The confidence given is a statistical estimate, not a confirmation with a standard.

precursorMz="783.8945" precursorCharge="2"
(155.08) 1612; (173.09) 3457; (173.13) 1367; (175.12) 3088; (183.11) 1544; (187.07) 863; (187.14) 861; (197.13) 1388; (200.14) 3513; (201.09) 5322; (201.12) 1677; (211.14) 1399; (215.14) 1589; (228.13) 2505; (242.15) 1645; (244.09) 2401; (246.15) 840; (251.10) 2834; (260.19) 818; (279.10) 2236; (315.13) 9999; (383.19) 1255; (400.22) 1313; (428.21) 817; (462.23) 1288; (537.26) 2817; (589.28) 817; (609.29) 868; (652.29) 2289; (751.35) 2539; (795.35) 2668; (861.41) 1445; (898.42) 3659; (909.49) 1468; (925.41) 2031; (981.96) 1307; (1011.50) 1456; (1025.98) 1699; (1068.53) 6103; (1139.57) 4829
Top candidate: AENLAGLFVDNFEK (confidence 99%)
Elemental formula: C71H107N17O23
Theoretical neutral mass: 1565.7726 Da
Intensity explained: 60%
Bond coverage: 9 of 13
Ions assigned:
y4 537.26
y5 652.29
y6 751.35
y7 898.42
y8 1011.50
y9 1068.53
y10 1139.57
b2 201.09
b3 315.13
b4 428.21
a2 173.09
a4 400.22
internal NL-CO 200.14
internal NL 228.13
internal LAG 242.15
internal EN 244.09

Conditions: Enzyme: trypsin. Acquisition instrument: Q Exactive.